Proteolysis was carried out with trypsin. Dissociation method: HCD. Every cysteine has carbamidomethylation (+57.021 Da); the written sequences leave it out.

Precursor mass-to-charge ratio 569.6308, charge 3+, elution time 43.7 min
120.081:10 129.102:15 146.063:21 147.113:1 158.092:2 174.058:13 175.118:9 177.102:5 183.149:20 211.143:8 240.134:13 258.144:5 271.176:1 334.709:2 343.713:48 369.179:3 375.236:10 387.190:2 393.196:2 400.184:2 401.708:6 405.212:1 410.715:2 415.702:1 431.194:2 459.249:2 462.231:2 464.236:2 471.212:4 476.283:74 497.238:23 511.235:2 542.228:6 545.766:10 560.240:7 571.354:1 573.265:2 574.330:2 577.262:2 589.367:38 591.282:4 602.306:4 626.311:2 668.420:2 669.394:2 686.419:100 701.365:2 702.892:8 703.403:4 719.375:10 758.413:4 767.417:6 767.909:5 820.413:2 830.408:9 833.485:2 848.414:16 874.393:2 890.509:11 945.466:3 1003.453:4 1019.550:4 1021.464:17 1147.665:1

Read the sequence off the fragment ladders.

The precursor m/z of 569.6308 at charge 3+ translates to a neutral mass of 1705.871 Da.

y series, C-terminal residue first, counted from water plus a proton (19.018):
y1 175.118: +156.100 = R
y3 375.236: +200.118 = maybe L/I + S, or T + V; order not shown
y4 476.283: +101.047 = T
y5 589.367: +113.084 = L/I
y6 686.419: +97.052 = P
y7 833.485: +147.066 = F
y8 890.509: +57.024 = G
y9 1019.550: +129.041 = E
MH+ exceeds the last y ion by 687.33, corresponding to an unread stretch

For the b series, read from the N-terminus and start from a proton (1.007):
b1 174.058: +173.051 = M with the terminal +42.01
b3 431.194: +257.136 = maybe A + W, or E + K, or R + T; order not shown
b4 560.240: +129.046 = E
b 874.393: +314.153 = maybe Q + W; order not shown
b 1021.464: +147.071 = F

Across the two ladders, b 560.240 to the complement of y 1019.550: 128.10 = K

Together the steps give (+42.01)-M<gap 257.136>EKEGFPLT<gap 200.118>R, with each open stretch written as its mass. I and L are not distinguished.

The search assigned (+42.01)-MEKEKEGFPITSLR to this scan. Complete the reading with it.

- EK: calculated 257.138, observed 257.136
- SL: calculated 200.116, observed 200.118
The whole peptide comes to 1705.871 Da, against 1705.871 measured.

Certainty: 0.99
Peaks accounted for: 120.08 [imm. F], 146.06 [a1], 158.09 [y1-NH3], 174.06 [b1], 175.12 [y1], 183.15 [int. PI-CO], 211.14 [int. PI], 240.13 [int. EK-H2O], 258.14 [int. EK], 271.18 [y2-NH3], 334.71 [y6-H2O++], 343.71 [y6++], 369.18 [int. EKE-H2O], 375.24 [y3], 387.19 [int. EKE], 400.18 [b6-H2O++], 431.19 [b3], 462.23 [int. KEGF], 476.28 [y4], 511.24 [b8++], 542.23 [b4-H2O], 560.24 [b4], 571.35 [y5-H2O], 574.33 [y10++], 589.37 [y5], 669.39 [y6-NH3], 686.42 [y6], 702.89 [y12++], 758.41 [y13-H2O++], 767.42 [y13++], 833.49 [y7], 874.39 [b7], 890.51 [y8], 1003.45 [b8-H2O], 1019.55 [y9], 1021.46 [b8]